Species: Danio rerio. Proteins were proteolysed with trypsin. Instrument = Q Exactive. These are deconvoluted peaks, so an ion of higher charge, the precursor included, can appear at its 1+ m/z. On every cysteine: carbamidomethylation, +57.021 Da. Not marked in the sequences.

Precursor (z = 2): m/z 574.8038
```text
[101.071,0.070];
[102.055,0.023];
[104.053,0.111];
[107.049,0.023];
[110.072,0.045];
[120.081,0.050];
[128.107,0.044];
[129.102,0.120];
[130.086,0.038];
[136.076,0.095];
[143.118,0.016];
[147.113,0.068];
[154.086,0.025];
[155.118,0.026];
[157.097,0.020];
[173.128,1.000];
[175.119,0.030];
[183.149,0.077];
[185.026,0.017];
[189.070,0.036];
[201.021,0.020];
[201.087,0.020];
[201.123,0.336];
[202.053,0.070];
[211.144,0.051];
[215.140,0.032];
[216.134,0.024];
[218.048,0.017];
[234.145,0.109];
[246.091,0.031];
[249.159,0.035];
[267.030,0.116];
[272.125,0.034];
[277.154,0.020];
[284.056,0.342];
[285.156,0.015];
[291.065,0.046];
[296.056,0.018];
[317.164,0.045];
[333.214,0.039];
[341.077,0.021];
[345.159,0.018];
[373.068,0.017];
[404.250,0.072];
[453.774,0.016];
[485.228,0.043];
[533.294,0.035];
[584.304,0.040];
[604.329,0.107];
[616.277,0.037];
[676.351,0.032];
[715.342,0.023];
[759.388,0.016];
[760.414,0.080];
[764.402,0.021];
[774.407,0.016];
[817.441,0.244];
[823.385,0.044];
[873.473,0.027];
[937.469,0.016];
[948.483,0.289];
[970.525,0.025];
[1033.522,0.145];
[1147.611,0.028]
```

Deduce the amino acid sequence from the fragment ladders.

With a charge of 2+, the precursor at m/z 574.8038 amounts to 1147.593 Da as a neutral molecule.

y fragments, read from the C-terminus, starting with one water and one proton (19.018):
y1 147.113: +128.095 = K
y2 234.145: +87.032 = S
y3 333.214: +99.069 = V
y4 404.250: +71.036 = A
y5 533.294: +129.044 = E
y6 604.329: +71.035 = A
y(n) 760.414: +156.085 = tentatively R, or G + V, order unknown
y(n) 817.441: +57.027 = G
y(n) 948.483: +131.042 = M
Step from the last y ion to MH+: 200.12 = tentatively L/I + S, or T + V, order unknown

These singly charged ions give only part of the sequence: (200.12 Da)MG(156.085 Da)AEAVSK.

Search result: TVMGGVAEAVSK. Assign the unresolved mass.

Gap 200.12 -> TV (200.116)
Gap 156.085 -> GV (156.090)
Its calculated mass is 1147.591 Da, and the precursor gives 1147.593.

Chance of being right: 0.99
Fragment ions: 102.055 -> Imm-E | 104.053 -> Imm-M | 129.102 -> y_1-H2O | 130.086 -> y_1-NH3 | 147.113 -> y_1 | 157.097 -> int. GV | 173.128 -> a_2 | 189.070 -> int. MG | 201.087 -> int. AE | 201.123 -> b_2 | 216.134 -> y_2-H2O | 234.145 -> y_2 | 246.091 -> int. MGG | 272.125 -> int. AEA | 285.156 -> int. GGVA | 333.214 -> y_3 | 345.159 -> int. VMGG | 404.250 -> y_4 | 533.294 -> y_5 | 604.329 -> y_6 | 760.414 -> y_8 | 817.441 -> y_9 | 948.483 -> y_10